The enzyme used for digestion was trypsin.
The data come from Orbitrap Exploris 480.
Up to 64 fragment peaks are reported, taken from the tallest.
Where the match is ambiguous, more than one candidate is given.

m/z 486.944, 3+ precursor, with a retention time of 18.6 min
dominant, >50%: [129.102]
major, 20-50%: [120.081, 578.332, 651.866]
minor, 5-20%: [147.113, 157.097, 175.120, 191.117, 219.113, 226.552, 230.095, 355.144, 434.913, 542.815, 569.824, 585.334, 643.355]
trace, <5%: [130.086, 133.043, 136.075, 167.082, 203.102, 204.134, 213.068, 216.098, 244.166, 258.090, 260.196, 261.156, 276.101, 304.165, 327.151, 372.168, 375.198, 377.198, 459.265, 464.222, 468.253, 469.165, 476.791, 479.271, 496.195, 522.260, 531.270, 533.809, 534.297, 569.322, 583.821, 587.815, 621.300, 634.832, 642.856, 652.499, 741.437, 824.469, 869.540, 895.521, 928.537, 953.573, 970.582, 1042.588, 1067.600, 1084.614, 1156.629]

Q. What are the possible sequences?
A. GVFANTKRPINGGK
Conf.: 99%
Close rivals: none found

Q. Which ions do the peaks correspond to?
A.
129.102,a2
120.081,immonium F
651.866,y12++
578.332,y11++
542.815,b10++
157.097,b2
191.117,int(FA-CO)
147.113,y1
643.355,y12-NH3++
585.334,y6
219.113,int(FA)
434.913,y12+++
569.824,y11-NH3++
741.437,y7
534.297,b10-NH3++
130.086,y1-NH3
375.198,b4
261.156,y3
869.540,y8
204.134,y2
642.856,y12-H2O++
1084.614,b10
569.322,y11-H2O++
970.582,y9
533.809,b10-H2O++
304.165,b3
1067.600,b10-NH3
476.791,y9-H2O++
216.098,int(NT)